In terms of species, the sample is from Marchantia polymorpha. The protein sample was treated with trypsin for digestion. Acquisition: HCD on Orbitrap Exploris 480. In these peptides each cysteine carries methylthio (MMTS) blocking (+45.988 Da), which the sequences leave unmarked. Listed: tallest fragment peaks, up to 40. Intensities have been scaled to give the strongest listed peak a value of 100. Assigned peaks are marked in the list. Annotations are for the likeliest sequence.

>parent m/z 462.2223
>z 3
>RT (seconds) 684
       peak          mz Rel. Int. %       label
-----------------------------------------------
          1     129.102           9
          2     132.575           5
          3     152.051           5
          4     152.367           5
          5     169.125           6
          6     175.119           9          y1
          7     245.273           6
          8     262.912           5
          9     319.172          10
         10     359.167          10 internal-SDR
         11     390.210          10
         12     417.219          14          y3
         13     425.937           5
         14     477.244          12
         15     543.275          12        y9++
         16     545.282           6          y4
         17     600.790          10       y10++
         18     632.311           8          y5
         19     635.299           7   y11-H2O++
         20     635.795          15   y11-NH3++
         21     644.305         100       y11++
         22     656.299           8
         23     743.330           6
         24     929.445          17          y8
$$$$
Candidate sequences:
#1 PSDRPAESQQNR [confident, 99%]
PTMs: none
Molecular formula: C54H89N21O22
Precursor mass error: -2.9 ppm
Share of listed intensity explained: 69%
Neutral mass: 1383.645 Da
Order taken from the database: P5-E7, Q10-N11